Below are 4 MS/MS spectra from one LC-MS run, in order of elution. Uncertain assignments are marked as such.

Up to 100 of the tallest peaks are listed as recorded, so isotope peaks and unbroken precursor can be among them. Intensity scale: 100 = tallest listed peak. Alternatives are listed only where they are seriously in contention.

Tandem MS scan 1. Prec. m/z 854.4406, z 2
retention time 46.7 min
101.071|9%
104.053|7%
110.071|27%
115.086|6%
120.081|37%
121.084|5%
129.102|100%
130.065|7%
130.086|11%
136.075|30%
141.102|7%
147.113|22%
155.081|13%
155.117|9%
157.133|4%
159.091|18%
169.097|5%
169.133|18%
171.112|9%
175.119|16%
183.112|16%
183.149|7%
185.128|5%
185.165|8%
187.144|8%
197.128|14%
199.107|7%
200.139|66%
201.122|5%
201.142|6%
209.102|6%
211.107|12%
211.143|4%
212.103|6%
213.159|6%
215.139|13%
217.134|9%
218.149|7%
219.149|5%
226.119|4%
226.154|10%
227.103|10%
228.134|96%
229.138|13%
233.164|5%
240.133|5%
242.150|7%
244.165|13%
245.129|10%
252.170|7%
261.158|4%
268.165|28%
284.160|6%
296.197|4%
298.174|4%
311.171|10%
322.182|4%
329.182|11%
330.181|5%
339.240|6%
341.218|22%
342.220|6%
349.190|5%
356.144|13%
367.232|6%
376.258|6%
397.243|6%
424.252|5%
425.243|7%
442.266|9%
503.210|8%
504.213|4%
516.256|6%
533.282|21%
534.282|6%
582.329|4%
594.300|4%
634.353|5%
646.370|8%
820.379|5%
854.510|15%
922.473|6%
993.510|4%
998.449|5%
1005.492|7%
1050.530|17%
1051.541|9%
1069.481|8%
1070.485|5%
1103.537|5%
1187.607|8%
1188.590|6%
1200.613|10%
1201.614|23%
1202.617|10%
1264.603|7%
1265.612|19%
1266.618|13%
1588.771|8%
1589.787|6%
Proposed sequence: INLTPVALM(+15.99)EGMAMAK picked at isotope +2
Match confidence: very likely
Runners-up: INLTPVALMEGM(+15.99)AMAK picked at isotope +2 - long shot
Mods: oxidation on M9; Cleavages seen: 6 of 15
Assignments for the leading candidate: immonium M = 104.053, y1-H2O = 129.102, y1-NH3 = 130.086, y1 = 147.113, a2 = 200.139, y2-NH3 = 201.122, a2 13C = 201.142, b2-NH3 = 211.107, y2 = 218.149, b2 = 228.134, b2 13C = 229.138, PVA internal = 268.165, TPV internal = 298.174, NLT-H2O internal = 311.171, NLT internal = 329.182, NLT internal 13C = 330.181, b3 = 341.218, b3 13C = 342.220, y3 = 349.190, b4-H2O = 424.252, b4-NH3 = 425.243, b4 = 442.266, y12-CH4SO = 1200.613, y12-CH4SO 13C = 1201.614, y12-CH4SO 13C2 = 1202.617, y12 = 1264.603, y12 13C = 1265.612, y12 13C2 = 1266.618

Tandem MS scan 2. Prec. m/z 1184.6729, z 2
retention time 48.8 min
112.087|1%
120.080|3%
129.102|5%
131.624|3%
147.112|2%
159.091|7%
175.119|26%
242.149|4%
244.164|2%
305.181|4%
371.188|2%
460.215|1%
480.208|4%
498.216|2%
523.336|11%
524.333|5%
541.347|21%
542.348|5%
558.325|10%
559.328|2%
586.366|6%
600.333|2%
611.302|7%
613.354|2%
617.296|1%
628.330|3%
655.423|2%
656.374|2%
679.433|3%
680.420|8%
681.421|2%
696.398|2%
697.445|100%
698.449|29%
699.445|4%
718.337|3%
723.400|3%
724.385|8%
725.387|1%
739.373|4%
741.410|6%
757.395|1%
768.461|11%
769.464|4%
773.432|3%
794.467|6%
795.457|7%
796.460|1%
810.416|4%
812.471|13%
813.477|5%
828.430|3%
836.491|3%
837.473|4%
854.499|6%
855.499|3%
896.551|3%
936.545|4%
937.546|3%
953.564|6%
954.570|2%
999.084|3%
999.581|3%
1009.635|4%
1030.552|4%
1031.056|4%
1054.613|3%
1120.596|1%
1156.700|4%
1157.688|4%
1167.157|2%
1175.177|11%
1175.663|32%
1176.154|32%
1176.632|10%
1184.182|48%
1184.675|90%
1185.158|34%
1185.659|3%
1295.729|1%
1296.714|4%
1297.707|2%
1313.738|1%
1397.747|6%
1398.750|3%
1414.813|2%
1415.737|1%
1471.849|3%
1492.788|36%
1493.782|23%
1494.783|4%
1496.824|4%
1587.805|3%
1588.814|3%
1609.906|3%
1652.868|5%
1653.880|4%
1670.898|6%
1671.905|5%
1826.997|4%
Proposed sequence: QLESGLLLVTGPYAIN(+0.98)GVPLRR picked at isotope +1
Match confidence: very likely
Mods: deamidation on N16; Cleavages seen: 11 of 21
Assignments: immonium R-NH3 = 112.087, y1 = 175.119, b2 = 242.149, b3 = 371.188, b5-NH3 = 498.216, y4 = 541.347, y4 13C = 542.348, a6 = 600.333, b6-NH3 = 611.302, PYAIN(+0.98)G internal = 617.296, b6 = 628.330, y6-NH3 = 680.420, y6-NH3 13C = 681.421, y6 = 697.445, y6 13C = 698.449, b7-H2O = 723.400, b7-NH3 = 724.385, b7-NH3 13C = 725.387, b7 = 741.410, y7-NH3 = 795.457, y7-NH3 13C = 796.460, y7 = 812.471, y7 13C = 813.477, b8-H2O = 836.491, b8-NH3 = 837.473, b8 = 854.499, b8 13C = 855.499, b9-NH3 = 936.545, b9-NH3 13C = 937.546, b9 = 953.564, b9 13C = 954.570, y19(2+) = 999.084, y19(2+) 13C = 999.581, b10 = 1054.613, prec-H2O(2+) = 1175.177, prec-NH3(2+) = 1175.663, y12-NH3 = 1296.714, y12-NH3 13C = 1297.707, y12 = 1313.738, y13-NH3 = 1397.747, y13-NH3 13C = 1398.750, y14-NH3 = 1496.824, y15-NH3 = 1609.906, b16-H2O = 1652.868, b16-H2O 13C = 1653.880, b16 = 1670.898, b16 13C = 1671.905, b18 = 1826.997

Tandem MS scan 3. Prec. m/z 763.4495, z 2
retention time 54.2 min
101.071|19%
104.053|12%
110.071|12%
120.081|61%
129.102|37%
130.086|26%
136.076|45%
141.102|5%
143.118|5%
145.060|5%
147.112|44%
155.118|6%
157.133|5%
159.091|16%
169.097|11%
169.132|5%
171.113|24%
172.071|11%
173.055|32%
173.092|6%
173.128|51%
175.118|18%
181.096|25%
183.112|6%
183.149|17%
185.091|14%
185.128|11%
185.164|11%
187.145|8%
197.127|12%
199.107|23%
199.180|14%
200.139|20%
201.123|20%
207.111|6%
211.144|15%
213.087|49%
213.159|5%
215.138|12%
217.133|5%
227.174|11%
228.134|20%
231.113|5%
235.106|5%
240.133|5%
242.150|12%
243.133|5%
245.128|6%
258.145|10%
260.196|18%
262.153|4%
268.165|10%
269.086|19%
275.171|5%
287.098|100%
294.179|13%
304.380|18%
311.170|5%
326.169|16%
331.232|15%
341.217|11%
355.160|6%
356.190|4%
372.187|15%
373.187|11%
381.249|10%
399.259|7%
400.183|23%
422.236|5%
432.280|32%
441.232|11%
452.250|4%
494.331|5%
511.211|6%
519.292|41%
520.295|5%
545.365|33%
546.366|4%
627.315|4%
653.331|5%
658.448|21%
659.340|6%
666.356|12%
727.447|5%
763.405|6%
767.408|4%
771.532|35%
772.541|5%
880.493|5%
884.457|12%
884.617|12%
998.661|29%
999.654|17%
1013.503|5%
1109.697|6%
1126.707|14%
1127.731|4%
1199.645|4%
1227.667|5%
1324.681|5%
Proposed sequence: N(+0.98)GNLQNLLILTAIK
Match confidence: likely
Runners-up: NGN(+0.98)LQNLLILTAIK - long shot
Assignments for the leading candidate: immonium Q = 101.071, y1-H2O = 129.102, y1-NH3 = 130.086, a2 = 145.060, y1 = 147.112, b2 = 173.055, y2 = 260.196, b3-H2O = 269.086, b3 = 287.098, y3 = 331.232, NLL internal = 341.217, NLQ internal = 356.190, a4 = 372.187, ILTA internal = 399.259, b4 = 400.183, y4 = 432.280, b5-NH3 = 511.211, y5 = 545.365, y5 13C = 546.366, y6 = 658.448, y7 = 771.532, y7 13C = 772.541, y8 = 884.617, y9 = 998.661, y10-NH3 = 1109.697, y10 = 1126.707

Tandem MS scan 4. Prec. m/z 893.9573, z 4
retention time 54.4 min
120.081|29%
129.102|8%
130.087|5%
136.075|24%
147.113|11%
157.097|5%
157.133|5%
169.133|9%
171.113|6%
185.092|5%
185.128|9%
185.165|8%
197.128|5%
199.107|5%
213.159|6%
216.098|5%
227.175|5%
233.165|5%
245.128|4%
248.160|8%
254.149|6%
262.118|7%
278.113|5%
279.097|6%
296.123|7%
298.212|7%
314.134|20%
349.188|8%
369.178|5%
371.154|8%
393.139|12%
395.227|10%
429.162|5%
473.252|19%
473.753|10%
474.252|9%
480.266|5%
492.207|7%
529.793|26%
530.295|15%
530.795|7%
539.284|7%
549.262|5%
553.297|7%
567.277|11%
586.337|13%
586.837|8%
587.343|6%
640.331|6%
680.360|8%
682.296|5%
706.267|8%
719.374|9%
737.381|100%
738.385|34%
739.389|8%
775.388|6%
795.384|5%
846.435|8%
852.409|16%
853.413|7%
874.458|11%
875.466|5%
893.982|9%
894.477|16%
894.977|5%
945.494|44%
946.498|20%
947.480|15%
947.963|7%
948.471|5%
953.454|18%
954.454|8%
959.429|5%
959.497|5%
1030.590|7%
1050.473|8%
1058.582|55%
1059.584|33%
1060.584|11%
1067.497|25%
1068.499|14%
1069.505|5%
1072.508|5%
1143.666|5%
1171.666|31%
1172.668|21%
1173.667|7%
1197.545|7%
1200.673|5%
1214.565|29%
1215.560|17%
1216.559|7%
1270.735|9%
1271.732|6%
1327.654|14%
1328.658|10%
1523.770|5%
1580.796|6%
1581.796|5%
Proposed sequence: VMSRPFGVALLVGGYDP(+15.99)TDGPVLFNTDPSGTFTK picked at isotope +1
Match confidence: likely
Runners-up: VMSRPFGVALLVGGYDPTDGP(+15.99)VLFNTDPSGTFTK picked at isotope +1 - long shot
Assignments for the leading candidate: immonium F = 120.081, y1-H2O = 129.102, y1-NH3 = 130.087, immonium Y = 136.075, y1 = 147.113, GV internal = 157.097, AL-CO internal = 157.133, PV-CO internal = 169.133, VA internal = 171.113, PS internal = 185.092, AL internal = 185.128, LV-CO internal = 185.165, PV internal = 197.128, LV internal = 213.159, NT internal = 216.098, LL internal = 227.175, PF internal = 245.128, y2 = 248.160, GPV internal = 254.149, FN internal = 262.118, GGY internal = 278.113, YD internal = 279.097, TDP-H2O internal = 296.123, ALL internal = 298.212, TDP internal = 314.134, DGPV internal = 369.178, TDGP internal = 371.154, GGYD internal = 393.139, y3 = 395.227, b9(2+) = 473.252, b9(2+) 13C = 473.753, b9(2+) 13C2 = 474.252, b10(2+) = 529.793, b10(2+) 13C = 530.295, b10(2+) 13C2 = 530.795, y5 = 553.297, b11(2+) = 586.337, b11(2+) 13C = 586.837, b11(2+) 13C2 = 587.343, y6 = 640.331, y7-H2O = 719.374, y7 = 737.381, y7 13C = 738.385, y7 13C2 = 739.389, b7 = 775.388, y8 = 852.409, y8 13C = 853.413, b8 = 874.458, b8 13C = 875.466, b9 = 945.494, b9 13C = 946.498, y9 = 953.454, y9 13C = 954.454, a10 = 1030.590, y10-NH3 = 1050.473, b10 = 1058.582, b10 13C = 1059.584, b10 13C2 = 1060.584, y10 = 1067.497, y10 13C = 1068.499, y10 13C2 = 1069.505, a11 = 1143.666, b11 = 1171.666, b11 13C = 1172.668, b11 13C2 = 1173.667, y11-NH3 = 1197.545, y11 = 1214.565, y11 13C = 1215.560, y11 13C2 = 1216.559, b12 = 1270.735, b12 13C = 1271.732, y12 = 1327.654, y12 13C = 1328.658, y14 = 1523.770, y15 = 1580.796, y15 13C = 1581.796

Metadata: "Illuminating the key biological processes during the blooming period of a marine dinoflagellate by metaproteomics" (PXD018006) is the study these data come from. Sample species: Prorocentrum donghaiense. Protein cleavage by trypsin. Mass spectrometer: Q Exactive HF. Fragmentation method: HCD.